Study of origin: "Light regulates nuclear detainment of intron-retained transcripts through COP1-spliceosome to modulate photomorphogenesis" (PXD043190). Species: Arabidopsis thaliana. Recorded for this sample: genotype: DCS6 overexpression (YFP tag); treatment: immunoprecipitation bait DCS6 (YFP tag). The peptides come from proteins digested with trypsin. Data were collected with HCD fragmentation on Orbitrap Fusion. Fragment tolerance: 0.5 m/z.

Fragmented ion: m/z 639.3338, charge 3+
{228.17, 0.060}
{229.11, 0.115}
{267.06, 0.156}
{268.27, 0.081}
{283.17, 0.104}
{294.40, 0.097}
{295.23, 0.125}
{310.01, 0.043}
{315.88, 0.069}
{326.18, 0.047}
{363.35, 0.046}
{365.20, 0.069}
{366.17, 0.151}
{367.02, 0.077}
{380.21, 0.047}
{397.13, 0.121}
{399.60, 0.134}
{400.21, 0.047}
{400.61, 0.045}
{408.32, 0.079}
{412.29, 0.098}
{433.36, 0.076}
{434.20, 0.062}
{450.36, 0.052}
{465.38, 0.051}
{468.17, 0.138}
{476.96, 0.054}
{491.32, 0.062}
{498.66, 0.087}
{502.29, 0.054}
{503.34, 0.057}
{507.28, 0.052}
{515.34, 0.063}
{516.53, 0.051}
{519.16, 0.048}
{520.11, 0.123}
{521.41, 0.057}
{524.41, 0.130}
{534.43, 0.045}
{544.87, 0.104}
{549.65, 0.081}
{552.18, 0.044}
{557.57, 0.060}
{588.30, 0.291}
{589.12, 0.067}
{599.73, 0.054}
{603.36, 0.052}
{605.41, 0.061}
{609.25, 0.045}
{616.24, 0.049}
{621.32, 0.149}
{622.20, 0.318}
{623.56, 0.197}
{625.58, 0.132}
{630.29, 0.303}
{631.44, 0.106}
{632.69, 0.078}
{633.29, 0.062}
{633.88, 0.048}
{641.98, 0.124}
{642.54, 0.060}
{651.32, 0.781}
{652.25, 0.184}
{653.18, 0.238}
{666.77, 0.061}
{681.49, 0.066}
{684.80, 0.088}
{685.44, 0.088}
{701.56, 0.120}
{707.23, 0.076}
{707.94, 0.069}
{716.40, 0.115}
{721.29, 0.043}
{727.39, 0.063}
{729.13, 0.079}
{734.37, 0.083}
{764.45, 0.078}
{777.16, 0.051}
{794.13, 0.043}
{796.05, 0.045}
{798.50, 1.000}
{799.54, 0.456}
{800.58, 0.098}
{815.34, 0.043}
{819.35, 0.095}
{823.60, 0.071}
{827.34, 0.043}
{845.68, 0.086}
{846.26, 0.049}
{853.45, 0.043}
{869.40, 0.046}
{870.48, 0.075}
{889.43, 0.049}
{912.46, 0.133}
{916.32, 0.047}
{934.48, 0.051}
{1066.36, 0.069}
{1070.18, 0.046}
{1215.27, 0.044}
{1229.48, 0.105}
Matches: {"EHVTALPANNAPAPVASEK": "99%"}
Modified residues: none
Backbone bonds with an ion: 7 of 18
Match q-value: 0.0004
Observed mass: 1914.980 Da
Order not shown by the fragments: E1-H2, T4-L6, P7-A8, P12-A13, P14-K19
Identified fragments:
m/z 630.29: y6
m/z 798.50: y8
m/z 869.40: y9
m/z 549.65: y11++
m/z 267.06: b2
m/z 366.17: b3
m/z 651.32: b6
m/z 819.35: b8
m/z 524.41: b10++
m/z 716.40: y15-H2O++
m/z 631.44: y6 isotope
m/z 652.25: b6 isotope
m/z 799.54: y8 isotope